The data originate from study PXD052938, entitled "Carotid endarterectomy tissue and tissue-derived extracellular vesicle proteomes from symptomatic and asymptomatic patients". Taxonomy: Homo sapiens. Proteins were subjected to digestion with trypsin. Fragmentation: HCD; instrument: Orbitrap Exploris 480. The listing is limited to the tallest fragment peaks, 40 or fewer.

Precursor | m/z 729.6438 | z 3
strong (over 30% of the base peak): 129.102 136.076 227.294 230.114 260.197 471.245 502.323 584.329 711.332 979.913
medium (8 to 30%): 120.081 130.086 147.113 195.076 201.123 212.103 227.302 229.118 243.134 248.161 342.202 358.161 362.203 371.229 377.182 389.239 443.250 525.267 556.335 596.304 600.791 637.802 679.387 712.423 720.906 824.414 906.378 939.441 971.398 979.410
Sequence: TQFNNNEYSQDLDAYNTK and a sodium ion in place of a proton (+21.982 Da), position not fixed by the fragments
Probability correct: 90%
Not ruled out: none
Species: Homo sapiens | Measured neutral mass: 2185.910 Da
Labelled peaks: y1 147.113, y2 248.161, y3 362.203, y4 525.267, y5 596.304, y6 711.332, y7 824.414, y8 939.441, y16++ 979.410, b2 230.114, b3 377.182, y1-H2O 129.102, y1-NH3 130.086, b2-H2O 212.103, F immonium 120.081, Y immonium 136.076